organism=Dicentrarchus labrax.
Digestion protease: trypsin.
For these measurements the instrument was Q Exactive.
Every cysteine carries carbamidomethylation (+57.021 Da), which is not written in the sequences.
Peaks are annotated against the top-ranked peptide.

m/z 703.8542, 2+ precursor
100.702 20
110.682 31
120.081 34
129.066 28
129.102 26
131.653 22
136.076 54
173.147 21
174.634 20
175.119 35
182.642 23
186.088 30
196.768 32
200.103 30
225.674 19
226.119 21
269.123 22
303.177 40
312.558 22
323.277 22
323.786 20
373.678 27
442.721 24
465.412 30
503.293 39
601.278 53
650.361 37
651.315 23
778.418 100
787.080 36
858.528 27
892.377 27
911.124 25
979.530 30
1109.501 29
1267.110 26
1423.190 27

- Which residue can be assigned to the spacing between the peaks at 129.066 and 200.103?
  Subtraction gives 71.037, which matches the residue mass of alanine (A) (71.037).

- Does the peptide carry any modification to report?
  None.

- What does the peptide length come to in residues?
  Residues: 14.

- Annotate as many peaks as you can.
  * 175.119 = y(1) +R
* 303.177 = y(3) +AG
* 503.293 = y(5) +TV
* 650.361 = y(6) +F
* 778.418 = y(7) +Q
* 129.066 = b(2) +GA
* 200.103 = b(3) +A
* 120.081 = immonium F

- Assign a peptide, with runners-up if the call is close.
  GAANDSIQFTVAGR
How sure: 0.99

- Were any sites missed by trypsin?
  No.

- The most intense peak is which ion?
  The ion observed at m/z 778.418 is y(7). It represents the last 7 residues (QFTVAGR), charge 1+.

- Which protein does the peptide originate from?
  Supervillin d (svild, A0A8C4H1Z4), residues 483 to 496; the same sequence is also encoded elsewhere (other genes: 1).

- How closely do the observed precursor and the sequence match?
  Theoretical m/z 703.8548; mass error -0.8 ppm.